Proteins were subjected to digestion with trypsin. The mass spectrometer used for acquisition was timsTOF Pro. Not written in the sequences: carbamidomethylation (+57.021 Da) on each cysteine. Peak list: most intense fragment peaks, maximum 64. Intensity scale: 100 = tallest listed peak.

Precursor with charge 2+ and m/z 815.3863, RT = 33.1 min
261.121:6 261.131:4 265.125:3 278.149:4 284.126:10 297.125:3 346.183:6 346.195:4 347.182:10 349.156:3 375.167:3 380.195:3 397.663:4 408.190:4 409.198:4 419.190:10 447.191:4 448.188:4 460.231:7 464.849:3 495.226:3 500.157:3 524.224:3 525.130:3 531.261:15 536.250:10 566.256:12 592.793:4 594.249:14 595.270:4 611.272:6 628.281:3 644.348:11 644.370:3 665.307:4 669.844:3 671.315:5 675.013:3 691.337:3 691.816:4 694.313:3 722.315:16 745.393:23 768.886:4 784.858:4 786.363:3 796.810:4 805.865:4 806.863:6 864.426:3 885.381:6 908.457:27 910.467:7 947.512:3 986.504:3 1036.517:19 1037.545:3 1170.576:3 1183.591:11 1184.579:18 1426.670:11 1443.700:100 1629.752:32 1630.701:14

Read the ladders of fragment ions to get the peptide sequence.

Precursor: m/z 815.3863; charge: 2+; neutral mass: 1628.758 Da.

y series, reading in from the C-terminus, initial value water plus a proton (19.018):
y? 346.183: +327.165 = a stretch that the mass alone does not identify
y? 460.231: +114.048 = N
y? 531.261: +71.030 = A
y? 644.348: +113.087 = L/I
y? 745.393: +101.045 = T
y? 908.457: +163.064 = Y
y? 1036.517: +128.060 = Q
y? 1183.591: +147.074 = F
y? 1443.700: +260.109 = a gap that may be L/I + M(+15.99), or P + Y (this step gives no order)
MH+ - last y ion: 186.07 = a gap that may be W, or A + D, or E + G (this step gives no order)

The b ladder begins at 1.007 (a proton) and is read from the N-terminus:
b? 284.126: +283.119 = a gap that may be P + W (this step gives no order)
b? 447.191: +163.065 = Y
b? 594.249: +147.058 = F
b? 722.315: +128.066 = Q
b? 885.381: +163.066 = Y

Joining the ladders at b 284.126 and y 1443.700: 97.05 = P

That gives [gap 186.07]PYFQYTLAN[gap 327.165]; these steps do not settle the rest. L stands for leucine or isoleucine, which have the same mass.

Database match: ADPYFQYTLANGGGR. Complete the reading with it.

186.07 Da is AD, whose residues add up to 186.064.
327.165 Da is GGGR, whose residues add up to 327.166.
Total: 1628.758 Da calculated, 1628.758 Da from the precursor.

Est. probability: 99%
What each peak is:
m/z 1443.700: y13
m/z 908.457: y9
m/z 745.393: y8
m/z 1036.517: y10
m/z 722.315: b6
m/z 531.261: y6
m/z 594.249: b5
m/z 1183.591: y11
m/z 644.348: y7
m/z 1426.670: y13-NH3
m/z 284.126: b3
m/z 536.250: internal-PYFQ
m/z 419.190: a4
m/z 460.231: y5
m/z 885.381: b7
m/z 806.863: precursor-NH3++
m/z 346.183: y4
m/z 408.190: internal-PYF
m/z 665.307: y12-NH3++
m/z 447.191: b4